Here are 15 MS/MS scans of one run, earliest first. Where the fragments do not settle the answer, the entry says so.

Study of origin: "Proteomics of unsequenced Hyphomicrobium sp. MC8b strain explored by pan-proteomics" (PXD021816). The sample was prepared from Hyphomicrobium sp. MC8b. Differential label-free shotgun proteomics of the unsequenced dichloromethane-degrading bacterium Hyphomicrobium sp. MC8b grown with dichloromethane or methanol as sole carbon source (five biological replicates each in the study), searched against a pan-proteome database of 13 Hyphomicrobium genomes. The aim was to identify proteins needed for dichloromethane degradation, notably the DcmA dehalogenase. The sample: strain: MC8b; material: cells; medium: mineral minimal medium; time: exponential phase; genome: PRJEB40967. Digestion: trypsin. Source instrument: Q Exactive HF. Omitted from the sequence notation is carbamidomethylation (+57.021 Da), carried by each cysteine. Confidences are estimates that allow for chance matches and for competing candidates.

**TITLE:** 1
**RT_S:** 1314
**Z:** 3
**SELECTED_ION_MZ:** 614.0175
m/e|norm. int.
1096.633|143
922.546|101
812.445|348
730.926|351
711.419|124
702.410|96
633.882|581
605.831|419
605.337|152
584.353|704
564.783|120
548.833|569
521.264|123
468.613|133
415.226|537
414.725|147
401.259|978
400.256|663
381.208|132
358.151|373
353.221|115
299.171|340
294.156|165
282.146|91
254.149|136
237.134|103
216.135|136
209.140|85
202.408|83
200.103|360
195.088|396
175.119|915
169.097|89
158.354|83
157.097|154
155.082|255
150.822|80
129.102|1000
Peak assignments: 175.12 y1 +R | 548.83 y10^2 | 584.35 y11^2 +A | 633.88 y12^2 +V | 702.41 y13^2 +H | 730.93 y14^2 +G | 812.45 y15^2 +Y | 216.14 b2 +SK | 711.42 y6-NH3 | 294.16 int(GHV) | 358.15 int(YGH)
Leading candidate: SKYGHVAPATVGVIQRR isolated at M+1
Certainty: 90%
Elemental formula: C81H135N27O22 | Share of listed intensity explained: 38% | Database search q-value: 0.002 | Source protein: Helicase HerA-like C-terminal domain-containing protein (SAMN04488557_0730, A0A1I7MY10) | Observed mass: 1839.031 Da (M+1 peak) | Order not fixed by the main ion series: S1-K2, P8-R16

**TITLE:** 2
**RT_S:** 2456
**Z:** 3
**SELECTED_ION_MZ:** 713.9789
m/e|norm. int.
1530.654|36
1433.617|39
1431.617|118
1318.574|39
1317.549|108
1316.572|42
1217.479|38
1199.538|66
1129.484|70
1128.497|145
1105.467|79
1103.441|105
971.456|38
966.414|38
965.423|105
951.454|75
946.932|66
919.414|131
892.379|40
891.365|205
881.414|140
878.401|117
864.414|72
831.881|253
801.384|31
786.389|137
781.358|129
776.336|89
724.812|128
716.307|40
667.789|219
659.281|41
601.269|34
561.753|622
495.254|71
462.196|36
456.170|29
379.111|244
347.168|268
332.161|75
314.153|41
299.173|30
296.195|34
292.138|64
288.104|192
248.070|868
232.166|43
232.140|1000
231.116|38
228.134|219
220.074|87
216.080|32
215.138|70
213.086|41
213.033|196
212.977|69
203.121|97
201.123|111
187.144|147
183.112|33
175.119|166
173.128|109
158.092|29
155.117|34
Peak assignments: 175.12 y1 +R | 232.14 y2 +G | 347.17 y3 +D | 462.20 y4 +D | 561.75 y10^2 | 667.79 y12^2 +PD | 724.81 y13^2 +N | 781.36 y14^2 +L | 831.88 y15^2 +T | 881.41 y16^2 +V | 248.07 b2 +SC | 158.09 y1-NH3 | 601.27 y5-NH3 | 801.38 y7-NH3 | 1105.47 y10-NH3 | 1316.57 y12-H2O | 1317.55 y12-NH3 | 659.28 y12-NH3^2 | 716.31 y13-NH3^2 | 220.07 a2 | 173.13 int(VT-CO) | 183.11 int(VT-H2O) | 187.14 int(TL-CO) | 201.12 int(VT) | 213.09 int(PD) | 215.14 int(TL) | 228.13 int(LN)
Leading candidate: SCEVTLNPDGSCTVRDDGR isolated at M+2
Certainty: 99%
Elemental formula: C82H136N28O35S2 | Share of listed intensity explained: 62% | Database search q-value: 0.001 | Source protein: DNA gyrase subunit B (gyrB, N0AYI5) | Observed mass: 2138.915 Da (M+2 peak) | Order not fixed by the main ion series: S1-C2, P8-D9, G10-R15

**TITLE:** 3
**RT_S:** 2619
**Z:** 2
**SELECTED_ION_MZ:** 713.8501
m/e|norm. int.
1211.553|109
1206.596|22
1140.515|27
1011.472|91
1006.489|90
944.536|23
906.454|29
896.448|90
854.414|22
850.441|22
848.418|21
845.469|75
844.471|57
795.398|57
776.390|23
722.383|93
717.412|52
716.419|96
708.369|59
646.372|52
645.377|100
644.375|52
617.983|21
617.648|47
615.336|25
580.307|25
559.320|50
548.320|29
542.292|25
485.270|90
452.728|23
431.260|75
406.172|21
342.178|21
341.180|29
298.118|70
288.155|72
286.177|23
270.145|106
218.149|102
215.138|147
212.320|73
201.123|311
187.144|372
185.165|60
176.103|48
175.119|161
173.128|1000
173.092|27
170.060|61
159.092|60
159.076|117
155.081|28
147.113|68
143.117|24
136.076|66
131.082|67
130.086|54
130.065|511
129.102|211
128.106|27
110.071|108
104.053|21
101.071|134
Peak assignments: 147.11 y1 +K | 708.37 y6 | 795.40 y7 +S | 896.45 y8 +T | 1011.47 y9 +D | 1140.52 y10 +E | 1211.55 y11 +A | 215.14 b2 +TL | 286.18 b3 +A | 129.10 y1-H2O | 130.09 y1-NH3 | 187.14 a2
Leading candidate: TLAEDTSGDFLEK isolated at M+1
Certainty: 90%
Elemental formula: C61H96N14O25 | Share of listed intensity explained: 22% | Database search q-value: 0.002 | Source protein: Molybdenum cofactor biosynthesis protein B (SAMN04488557_2851, A0A1I7NQB9) | Observed mass: 1425.686 Da (M+1 peak) | Order not fixed by the main ion series: T1-L2, G8-E12

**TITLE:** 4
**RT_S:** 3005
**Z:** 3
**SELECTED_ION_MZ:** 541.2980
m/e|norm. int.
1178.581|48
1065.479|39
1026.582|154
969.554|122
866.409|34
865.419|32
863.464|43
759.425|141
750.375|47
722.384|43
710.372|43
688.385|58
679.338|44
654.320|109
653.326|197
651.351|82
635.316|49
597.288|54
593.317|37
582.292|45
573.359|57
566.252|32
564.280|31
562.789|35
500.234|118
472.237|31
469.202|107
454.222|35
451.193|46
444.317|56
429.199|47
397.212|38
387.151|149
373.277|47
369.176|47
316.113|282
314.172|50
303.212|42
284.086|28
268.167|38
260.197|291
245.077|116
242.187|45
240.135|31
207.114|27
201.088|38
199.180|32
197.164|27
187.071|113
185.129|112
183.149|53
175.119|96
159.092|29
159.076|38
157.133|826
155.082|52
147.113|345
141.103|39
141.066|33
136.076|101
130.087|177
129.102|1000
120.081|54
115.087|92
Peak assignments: 147.11 y1 +K | 260.20 y2 +I | 373.28 y3 +I | 444.32 y4 +A | 573.36 y5 +E | 688.39 y6 +D | 759.43 y7 +A | 969.55 y9 +PL | 1026.58 y10 +G | 185.13 b2 +AL | 653.33 b7 | 750.38 b8 +P | 863.46 b9 +L | 1178.58 b12 +ADE | 129.10 y1-H2O | 130.09 y1-NH3 | 242.19 y2-H2O | 710.37 y14-H2O^2 | 635.32 b7-H2O | 157.13 a2 | 722.38 a8 | 155.08 int(GP) | 159.08 int(GE-CO) | 187.07 int(GE) | 201.09 int(EA) | 245.08 int(DE) | 268.17 int(GPL) | 284.09 int(N(-17.03)GE) | 314.17 int(EAI) | 316.11 int(ADE) | 387.15 int(ADEA) | 429.20 int(LADE) | 597.29 int(PLADEA)
Leading candidate: ALN(-17.03)GEKGPLADEAIIK
Certainty: 70%
Observed mass: 1620.872 Da

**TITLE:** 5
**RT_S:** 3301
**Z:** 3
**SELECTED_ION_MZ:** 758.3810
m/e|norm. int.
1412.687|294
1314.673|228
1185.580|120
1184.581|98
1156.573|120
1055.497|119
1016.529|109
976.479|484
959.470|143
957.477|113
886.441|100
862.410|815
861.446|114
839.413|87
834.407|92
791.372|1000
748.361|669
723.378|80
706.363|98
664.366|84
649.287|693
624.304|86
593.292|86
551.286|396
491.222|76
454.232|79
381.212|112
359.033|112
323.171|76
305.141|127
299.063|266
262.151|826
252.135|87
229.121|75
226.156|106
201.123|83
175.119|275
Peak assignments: 175.12 y1 +R | 262.15 y2 +S | 491.22 y5 +GGD | 649.29 y7 +GT | 748.36 y8 +V | 861.45 y9 +I | 976.48 y10 +D | 1314.67 y14 | 706.36 y15^2 +P | 791.37 b7 | 862.41 b8 +A | 959.47 b9 +P | 1184.58 b12 +PGA | 1412.69 b14 +ID | 1156.57 a12 | 201.12 int(TV) | 229.12 int(VD(+14.02)) | 252.14 int(PPG) | 323.17 int(APPG) | 454.23 int(PGAID) | 551.29 int(PPGAID) | 1185.58 b12 isotope
Leading candidate: GRM(+15.99)TTVD(+14.02)APPGAIDIVGTGGDSR
Certainty: 55%
Alternatives: GR(+14.02)M(+15.99)TTVDAPPGAIDIVGTGGDSR (confidence 30%)
Source protein: Anthranilate phosphoribosyltransferase (trpD, N0BBS1) | Observed mass: 2272.121 Da

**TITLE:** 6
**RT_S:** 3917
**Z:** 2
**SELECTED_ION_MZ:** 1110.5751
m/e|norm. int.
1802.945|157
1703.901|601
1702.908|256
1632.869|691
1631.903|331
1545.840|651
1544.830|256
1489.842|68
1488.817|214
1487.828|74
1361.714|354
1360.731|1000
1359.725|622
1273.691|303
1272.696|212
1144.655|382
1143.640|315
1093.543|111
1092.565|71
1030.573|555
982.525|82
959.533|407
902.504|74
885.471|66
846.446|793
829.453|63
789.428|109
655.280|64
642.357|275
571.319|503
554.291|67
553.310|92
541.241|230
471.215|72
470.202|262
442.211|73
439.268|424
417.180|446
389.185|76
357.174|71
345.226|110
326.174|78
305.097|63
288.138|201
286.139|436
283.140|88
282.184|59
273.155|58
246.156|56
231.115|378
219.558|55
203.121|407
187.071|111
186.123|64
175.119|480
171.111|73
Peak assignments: 175.12 y1 +R | 246.16 y2 +A | 345.23 y3 +V | 571.32 y5 +PE | 642.36 y6 +A | 789.43 y7 +F | 959.53 y9 +VA | 1030.57 y10 +A | 553.31 y5-H2O | 554.29 y5-NH3 | 286.14 int(VGE) | 326.17 int(PEV)
Leading candidate: M(+15.99)VGEVANQTAGLAVAFAPEVAR isolated at M+3
Certainty: 85%
Elemental formula: C96H157N27O31S | Share of listed intensity explained: 22% | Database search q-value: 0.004 | Observed mass: 2219.136 Da (M+3 peak) | Order not fixed by the main ion series: M1-L12, V14-A15, P18-E19

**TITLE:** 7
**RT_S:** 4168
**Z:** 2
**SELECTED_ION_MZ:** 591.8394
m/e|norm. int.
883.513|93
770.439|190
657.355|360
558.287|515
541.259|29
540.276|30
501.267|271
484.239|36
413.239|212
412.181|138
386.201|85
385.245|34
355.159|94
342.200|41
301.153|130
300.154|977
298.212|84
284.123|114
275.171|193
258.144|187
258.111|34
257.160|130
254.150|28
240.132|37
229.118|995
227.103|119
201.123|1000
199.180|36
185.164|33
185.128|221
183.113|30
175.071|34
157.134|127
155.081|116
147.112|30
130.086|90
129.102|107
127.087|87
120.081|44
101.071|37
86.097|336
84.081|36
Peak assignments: -
Leading candidate: no peptide assigned
Observed mass: 1181.664 Da

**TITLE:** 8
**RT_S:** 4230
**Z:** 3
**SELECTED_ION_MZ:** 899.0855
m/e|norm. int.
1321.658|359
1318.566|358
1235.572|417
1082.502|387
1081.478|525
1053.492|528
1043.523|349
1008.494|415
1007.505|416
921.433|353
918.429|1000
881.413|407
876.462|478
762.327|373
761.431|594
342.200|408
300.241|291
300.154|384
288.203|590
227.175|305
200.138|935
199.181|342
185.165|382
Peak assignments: 288.20 y2 +LR | 761.43 y6 | 876.46 y7 +D | 1007.51 y8 +M | 762.33 b7 | 918.43 b9 +VG | 1081.48 b10 +Y | 1053.49 a10
Leading candidate: RGPYAGCVGYFSANGEMDTCIVLR isolated at M+2
Certainty: 85%
Elemental formula: C115H177N33O36S3 | Share of listed intensity explained: 42% | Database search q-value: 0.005 | Source protein: Anthranilate synthase component 1 (trpE, A0A1I7NWA3) | Observed mass: 2694.235 Da (M+2 peak) | Order not fixed by the main ion series: R1-C7, V8-G9, F11-E16, T19-V22, L23-R24

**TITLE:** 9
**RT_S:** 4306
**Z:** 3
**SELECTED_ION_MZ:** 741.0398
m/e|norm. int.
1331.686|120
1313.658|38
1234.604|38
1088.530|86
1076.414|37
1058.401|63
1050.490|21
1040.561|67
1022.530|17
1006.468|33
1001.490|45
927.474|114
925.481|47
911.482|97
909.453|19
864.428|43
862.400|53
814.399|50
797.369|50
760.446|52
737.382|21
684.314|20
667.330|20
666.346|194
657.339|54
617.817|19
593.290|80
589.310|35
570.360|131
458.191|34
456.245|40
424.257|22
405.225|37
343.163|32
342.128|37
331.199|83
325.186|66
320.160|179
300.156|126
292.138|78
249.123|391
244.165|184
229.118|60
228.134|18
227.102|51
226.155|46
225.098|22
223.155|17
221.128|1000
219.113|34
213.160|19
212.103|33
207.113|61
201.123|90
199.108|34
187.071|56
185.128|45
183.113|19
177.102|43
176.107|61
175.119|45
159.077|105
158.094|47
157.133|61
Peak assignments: 244.17 y2 +PK | 331.20 y3 +S | 927.47 y7 | 1040.56 y8 +I | 589.31 y9^2 +H | 617.82 y10^2 +G | 1331.69 y11 +P | 666.35 y11^2 | 249.12 b2 +TF | 320.16 b3 +A | 226.16 y2-H2O | 909.45 y7-H2O | 1022.53 y8-H2O | 657.34 y11-H2O^2 | 221.13 a2 | 157.13 int(AL-CO) | 185.13 int(AL) | 201.12 int(LD-CO) | 219.11 int(FA) | 225.10 int(HS) | 228.13 int(LN) | 229.12 int(LD) | 292.14 int(PGH) | 300.16 int(ALD) | 343.16 int(DLN) | 405.23 int(PGHI) | 456.25 int(LDLN) | 458.19 int(DLND)
Leading candidate: TFALDLNDPGHILW(+31.99)QHSPK
Certainty: 85%
Elemental formula: C101H149N27O30 | Error: +0.5 ppm | Share of listed intensity explained: 65% | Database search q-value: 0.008 | Source protein: Methanol dehydrogenase (Cytochrome) large subunit apoprotein (SAMN04488557_2193, A0A1I7NHC5) | Observed mass: 2220.098 Da | Order not fixed by the main ion series: T1-F2, L4-D8, L13-H16, P18-K19

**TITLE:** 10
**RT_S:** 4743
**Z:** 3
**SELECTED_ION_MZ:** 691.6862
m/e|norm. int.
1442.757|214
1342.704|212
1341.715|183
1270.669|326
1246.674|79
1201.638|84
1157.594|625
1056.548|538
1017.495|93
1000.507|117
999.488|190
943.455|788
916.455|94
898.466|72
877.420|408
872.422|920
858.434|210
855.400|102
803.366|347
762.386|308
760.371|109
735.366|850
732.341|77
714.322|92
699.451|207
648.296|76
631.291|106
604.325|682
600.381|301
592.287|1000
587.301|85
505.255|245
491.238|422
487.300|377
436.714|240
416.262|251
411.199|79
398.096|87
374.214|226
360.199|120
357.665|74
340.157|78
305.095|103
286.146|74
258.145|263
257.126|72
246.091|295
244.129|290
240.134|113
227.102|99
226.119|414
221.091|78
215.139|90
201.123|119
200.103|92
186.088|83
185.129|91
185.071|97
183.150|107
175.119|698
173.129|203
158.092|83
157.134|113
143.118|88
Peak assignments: 175.12 y1 +R | 360.20 y3 +GQ | 491.24 y4 +M | 604.33 y5 +I | 735.37 y6 +M | 872.42 y7 +H | 436.71 y7^2 | 943.46 y8 +A | 1056.55 y9 +L | 258.15 b2 +K(+14.02)D | 1017.50 b11 | 1201.64 b13 +LA | 158.09 y1-NH3 | 286.15 y2-NH3 | 587.30 y5-NH3 | 855.40 y7-NH3 | 240.13 b2-H2O | 999.49 b11-H2O | 877.42 b18-NH3^2 | 157.13 int(AL-CO) | 185.13 int(AL) | 186.09 int(GQ) | 200.10 int(GAA) | 226.12 int(AAT-H2O) | 244.13 int(AAT) | 257.13 int(GGAA)
Leading candidate: K(+14.02)DM(+15.99)GGAATALALAHMIMGQR
Certainty: 25%
Alternatives: KD(+14.02)M(+15.99)GGAATALALAHMIMGQR (confidence 15%)
Observed mass: 2072.037 Da

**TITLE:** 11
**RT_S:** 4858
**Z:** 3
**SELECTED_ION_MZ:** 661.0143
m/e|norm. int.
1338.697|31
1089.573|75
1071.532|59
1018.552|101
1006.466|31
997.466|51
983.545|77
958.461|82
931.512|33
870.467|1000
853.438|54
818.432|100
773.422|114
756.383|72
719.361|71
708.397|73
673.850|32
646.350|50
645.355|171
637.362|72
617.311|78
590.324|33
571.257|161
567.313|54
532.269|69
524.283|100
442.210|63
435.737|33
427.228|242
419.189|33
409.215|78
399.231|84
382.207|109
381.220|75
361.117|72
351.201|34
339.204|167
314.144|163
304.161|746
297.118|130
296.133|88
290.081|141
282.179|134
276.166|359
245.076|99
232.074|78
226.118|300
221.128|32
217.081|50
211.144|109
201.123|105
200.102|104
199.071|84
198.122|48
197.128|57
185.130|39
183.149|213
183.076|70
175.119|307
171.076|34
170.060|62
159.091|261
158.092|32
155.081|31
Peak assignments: 175.12 y1 +R | 304.16 y2 +E | 419.19 y3 +D | 532.27 y4 +I | 645.36 y5 +L | 773.42 y6 +Q | 870.47 y7 +P | 435.74 y7^2 | 983.55 y8 +I | 200.10 b2 +QA | 314.14 b3 +N | 427.23 b4 +I | 524.28 b5 +P | 637.36 b6 +I | 708.40 b7 +A | 997.47 b9 +CE | 158.09 y1-NH3 | 756.38 y6-NH3 | 853.44 y7-NH3 | 183.08 b2-NH3 | 296.13 b3-H2O | 297.12 b3-NH3 | 409.22 b4-H2O | 399.23 a4 | 183.15 int(IP-CO) | 185.13 int(IA) | 198.12 int(PQ-CO) | 211.14 int(IP) | 217.08 int(DE-CO) | 226.12 int(PQ) | 232.07 int(AC) | 245.08 int(DE) | 282.18 int(PIA) | 290.08 int(CE) | 339.20 int(IPQ) | 361.12 int(ACE) | 442.21 int(PIAC) | 567.31 int(PQLID) | 571.26 int(PIACE)
Leading candidate: QANIPIACEIPQLIDER isolated at M+1
Certainty: 99%
Elemental formula: C85H142N24O28S | Share of listed intensity explained: 74% | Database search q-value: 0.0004 | Observed mass: 1980.021 Da (M+1 peak) | Order not fixed by the main ion series: Q1-A2, C8-E9

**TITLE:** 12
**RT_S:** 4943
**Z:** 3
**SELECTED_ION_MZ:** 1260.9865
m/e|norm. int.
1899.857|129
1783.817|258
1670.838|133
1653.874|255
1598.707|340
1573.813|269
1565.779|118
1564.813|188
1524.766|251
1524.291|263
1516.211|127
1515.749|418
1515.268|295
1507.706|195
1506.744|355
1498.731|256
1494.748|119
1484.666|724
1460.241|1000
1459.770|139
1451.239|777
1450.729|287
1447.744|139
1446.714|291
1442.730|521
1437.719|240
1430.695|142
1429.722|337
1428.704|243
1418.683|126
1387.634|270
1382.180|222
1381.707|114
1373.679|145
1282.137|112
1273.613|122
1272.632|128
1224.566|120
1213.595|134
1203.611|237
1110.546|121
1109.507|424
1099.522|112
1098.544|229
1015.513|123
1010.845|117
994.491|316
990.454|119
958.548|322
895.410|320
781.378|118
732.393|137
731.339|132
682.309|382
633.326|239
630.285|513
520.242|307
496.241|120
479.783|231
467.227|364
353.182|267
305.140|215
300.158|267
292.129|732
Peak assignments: 958.55 y8 | 479.78 y8^2 | 1015.51 y19^2 | 1460.24 y27^2 | 1524.29 y28^2 +Q | 1573.81 y29^2 +V | 292.13 b3 +GYA | 520.24 b5 +LD | 633.33 b6 +L | 732.39 b7 +V | 1524.77 b29^2 | 1272.63 y24-H2O^2 | 1451.24 y27-H2O^2 | 1515.27 y28-H2O^2 | 1564.81 y29-H2O^2 | 1515.75 b29-H2O^2 | 300.16 int(ALD)
Leading candidate: GYALDLVQPLFTGFQVTNAVNAAEAN(+0.98)DRAGRETLR isolated at M+2
Certainty: 20%
Alternatives: GYALDLVQPLFTGFQVTNAVN(+0.98)AAEANDRAGRETLR isolated at M+2 (confidence 20%); GYALDLVQPLFTGFQVTN(+0.98)AVNAAEANDRAGRETLR isolated at M+2 (confidence 15%)
Observed mass: 3779.938 Da (M+2 peak)

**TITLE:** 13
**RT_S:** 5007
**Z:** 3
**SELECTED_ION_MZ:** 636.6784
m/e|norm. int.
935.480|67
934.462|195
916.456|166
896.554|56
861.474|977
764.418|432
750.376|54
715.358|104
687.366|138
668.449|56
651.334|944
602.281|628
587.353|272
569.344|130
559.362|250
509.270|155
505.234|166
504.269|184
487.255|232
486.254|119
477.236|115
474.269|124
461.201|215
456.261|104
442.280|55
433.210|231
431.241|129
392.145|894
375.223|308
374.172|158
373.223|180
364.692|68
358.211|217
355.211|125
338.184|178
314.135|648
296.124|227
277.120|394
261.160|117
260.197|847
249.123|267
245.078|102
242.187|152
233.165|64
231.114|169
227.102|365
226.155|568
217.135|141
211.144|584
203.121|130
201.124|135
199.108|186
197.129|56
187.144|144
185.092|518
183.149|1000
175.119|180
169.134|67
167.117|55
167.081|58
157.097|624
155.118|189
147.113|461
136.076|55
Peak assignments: -
Leading candidate: unknown
Observed mass: 1907.013 Da

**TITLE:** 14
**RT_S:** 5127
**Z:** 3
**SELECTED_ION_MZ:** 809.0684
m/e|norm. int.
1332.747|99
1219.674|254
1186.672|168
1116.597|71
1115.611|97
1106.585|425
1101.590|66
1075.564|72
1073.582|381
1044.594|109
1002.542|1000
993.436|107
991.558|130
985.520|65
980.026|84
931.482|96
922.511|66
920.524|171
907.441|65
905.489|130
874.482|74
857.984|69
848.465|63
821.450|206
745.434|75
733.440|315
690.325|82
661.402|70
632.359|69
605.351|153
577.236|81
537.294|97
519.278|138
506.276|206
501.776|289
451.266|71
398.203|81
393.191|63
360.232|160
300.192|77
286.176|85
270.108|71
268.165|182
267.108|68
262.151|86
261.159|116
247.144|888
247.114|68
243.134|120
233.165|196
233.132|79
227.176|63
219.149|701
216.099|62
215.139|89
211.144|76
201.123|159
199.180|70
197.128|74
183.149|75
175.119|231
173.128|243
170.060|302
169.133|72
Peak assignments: 519.28 y5 | 632.36 y6 +L | 745.43 y7 +L | 874.48 y8 +E | 1044.59 y10 +GI | 1115.61 y11 +A | 267.11 b2 +HE | 577.24 b4 +YF | 690.33 b5 +I | 993.44 b8 +TDS
Leading candidate: HEYFITDSWEAGIELLGSEVK isolated at M+2
Certainty: 90%
Elemental formula: C111H163N25O36 | Share of listed intensity explained: 9% | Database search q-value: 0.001 | Observed mass: 2424.183 Da (M+2 peak) | Order not fixed by the main ion series: H1-E2, Y3-F4, T6-S8, W9-E10, G12-I13, G17-K21

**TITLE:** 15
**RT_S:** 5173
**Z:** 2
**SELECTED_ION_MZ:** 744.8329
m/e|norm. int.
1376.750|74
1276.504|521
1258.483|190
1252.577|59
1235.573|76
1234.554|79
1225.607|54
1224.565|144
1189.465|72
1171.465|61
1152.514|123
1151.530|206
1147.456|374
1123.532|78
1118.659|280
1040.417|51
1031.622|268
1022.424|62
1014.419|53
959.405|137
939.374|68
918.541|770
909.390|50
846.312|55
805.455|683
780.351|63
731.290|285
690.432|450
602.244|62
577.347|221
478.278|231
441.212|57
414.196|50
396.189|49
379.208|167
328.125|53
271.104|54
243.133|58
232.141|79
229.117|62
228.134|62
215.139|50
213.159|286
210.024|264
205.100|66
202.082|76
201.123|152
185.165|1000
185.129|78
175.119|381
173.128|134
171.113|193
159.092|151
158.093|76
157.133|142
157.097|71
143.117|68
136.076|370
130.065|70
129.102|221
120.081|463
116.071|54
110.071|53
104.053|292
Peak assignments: 602.24 y5 | 731.29 y6 +E | 846.31 y7 +D | 959.41 y8 +I | 1147.46 y10 +GM | 1276.50 y11 +E | 213.16 b2 +VI | 1151.53 b10 | 1252.58 b11 +T | 1258.48 y11-H2O | 1234.55 b11-H2O | 185.17 a2 | 1123.53 a10 | 104.05 immonium M
Leading candidate: VIEGMIDELETM(+15.99)A with a sodium ion in place of a proton (+21.982 Da); the site is not settled
Certainty: 90%
Source protein: Oligoendopeptidase F (HYPDE_36768, N0BG11) | Observed mass: 1487.651 Da